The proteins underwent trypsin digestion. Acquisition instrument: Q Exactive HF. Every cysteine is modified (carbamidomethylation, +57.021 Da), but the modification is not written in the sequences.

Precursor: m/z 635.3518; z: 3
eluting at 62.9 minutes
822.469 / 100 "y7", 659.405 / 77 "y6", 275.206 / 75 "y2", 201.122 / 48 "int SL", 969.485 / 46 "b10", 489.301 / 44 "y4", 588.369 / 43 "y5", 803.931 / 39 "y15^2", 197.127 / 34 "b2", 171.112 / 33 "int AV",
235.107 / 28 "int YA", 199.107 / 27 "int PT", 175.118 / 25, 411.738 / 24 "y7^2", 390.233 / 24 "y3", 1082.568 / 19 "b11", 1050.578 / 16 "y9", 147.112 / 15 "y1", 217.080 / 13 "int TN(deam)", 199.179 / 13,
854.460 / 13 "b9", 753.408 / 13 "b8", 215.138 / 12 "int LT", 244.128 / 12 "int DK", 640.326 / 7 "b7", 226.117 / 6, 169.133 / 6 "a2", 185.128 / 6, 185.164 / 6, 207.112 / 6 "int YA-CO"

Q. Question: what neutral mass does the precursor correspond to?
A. M = (m/z − 1.00728) × 3 = 1903.034 Da.

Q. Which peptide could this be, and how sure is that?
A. VPTPTGSLTN(deam)LYAVVDKK - fairly high, 90%

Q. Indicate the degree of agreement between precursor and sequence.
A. Calculated m/z: 635.3507; error: +1.7 ppm.